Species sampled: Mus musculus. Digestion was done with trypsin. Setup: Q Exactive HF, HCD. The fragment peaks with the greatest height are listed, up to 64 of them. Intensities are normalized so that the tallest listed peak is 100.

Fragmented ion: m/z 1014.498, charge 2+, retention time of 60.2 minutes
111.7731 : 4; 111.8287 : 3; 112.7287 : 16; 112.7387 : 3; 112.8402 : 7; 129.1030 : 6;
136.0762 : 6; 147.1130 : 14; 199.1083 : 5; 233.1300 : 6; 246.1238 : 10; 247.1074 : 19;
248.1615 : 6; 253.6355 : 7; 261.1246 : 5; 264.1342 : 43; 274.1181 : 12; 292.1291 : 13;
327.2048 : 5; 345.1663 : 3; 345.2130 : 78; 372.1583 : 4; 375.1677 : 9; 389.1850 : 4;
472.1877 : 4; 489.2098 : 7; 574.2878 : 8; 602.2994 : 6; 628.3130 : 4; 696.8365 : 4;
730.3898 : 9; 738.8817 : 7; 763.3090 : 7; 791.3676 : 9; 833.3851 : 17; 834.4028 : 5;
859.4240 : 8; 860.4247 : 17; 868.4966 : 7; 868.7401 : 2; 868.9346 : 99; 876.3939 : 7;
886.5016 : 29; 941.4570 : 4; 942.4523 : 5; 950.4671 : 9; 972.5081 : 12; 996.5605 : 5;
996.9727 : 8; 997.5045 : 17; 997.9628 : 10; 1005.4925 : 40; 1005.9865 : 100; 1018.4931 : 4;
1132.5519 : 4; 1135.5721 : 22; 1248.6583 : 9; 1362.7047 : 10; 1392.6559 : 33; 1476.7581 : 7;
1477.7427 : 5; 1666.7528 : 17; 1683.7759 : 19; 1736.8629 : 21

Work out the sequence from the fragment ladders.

The precursor appears at m/z 1014.498 with charge 2+; its neutral mass is 2026.981 Da.

y series (read from the C-terminus; start 19.018, water plus a proton):
y1 147.1130: +128.0952 = K
y2 248.1615: +101.0485 = T
y3 345.2130: +97.0515 = P
y(n) 574.2878: +229.0748 = a mass that would fit D + N
y(n) 730.3898: +156.1020 = R
y(n) 859.4240: +129.0342 = E
y(n) 972.5081: +113.0841 = L/I
y(n) 1135.5721: +163.0640 = Y
y(n) 1248.6583: +113.0862 = L/I
y(n) 1362.7047: +114.0464 = N
y(n) 1476.7581: +114.0534 = N
y(n) 1736.8629: +260.1048 = a mass that would fit L/I + M(+15.99), or P + Y
Difference between MH+ and the last y ion: 291.13 = a mass that would fit Q + Y

For the b series, read from the N-terminus and start from a proton (1.007):
b2 292.1291: +291.1218 = a mass that would fit Q + Y
b3 389.1850: +97.0559 = P
b(n) 1683.7759: +1294.5909 = an unresolved gap
Spacing between the final b ion and MH+ minus water: 326.20 = an unresolved gap

Across the two ladders, b 389.1850 to the complement of y 1476.7581: 163.05 = Y

Sequence with mass gaps: <291.1218>PYNNLYLER<229.0748>PTK. Each L may be isoleucine.

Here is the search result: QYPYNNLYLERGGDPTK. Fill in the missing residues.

QY accounts for the 291.1218 gap (calc. 291.122).
GGD accounts for the 229.0748 gap (calc. 229.070).
Peptide mass: 2026.975 Da (calculated).

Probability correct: 0.99
Marked peaks: 129.1030 y(1)-H2O, 136.0762 immonium Y, 147.1130 y(1), 199.1083 int(PT), 233.1300 int(YP-CO), 248.1615 y(2), 261.1246 int(YP), 264.1342 a(2), 274.1181 b(2)-H2O, 292.1291 b(2), 327.2048 y(3)-H2O, 345.2130 y(3), 372.1583 b(3)-NH3, 375.1677 int(PYN), 389.1850 b(3), 489.2098 int(PYNN), 574.2878 y(6), 730.3898 y(7), 738.8817 y(13)++, 763.3090 b(6)-NH3, 833.3851 b(14)-H2O++, 859.4240 y(8), 860.4247 y(15)-NH3++, 868.9346 y(15)++, 876.3939 b(7)-NH3, 941.4570 b(16)++, 950.4671 y(16)++, 972.5081 y(9), 1005.4925 precursor-H2O++, 1005.9865 precursor-NH3++, 1135.5721 y(10), 1248.6583 y(11), 1362.7047 y(12), 1476.7581 y(13), 1666.7528 b(14)-NH3, 1683.7759 b(14), 1736.8629 y(15)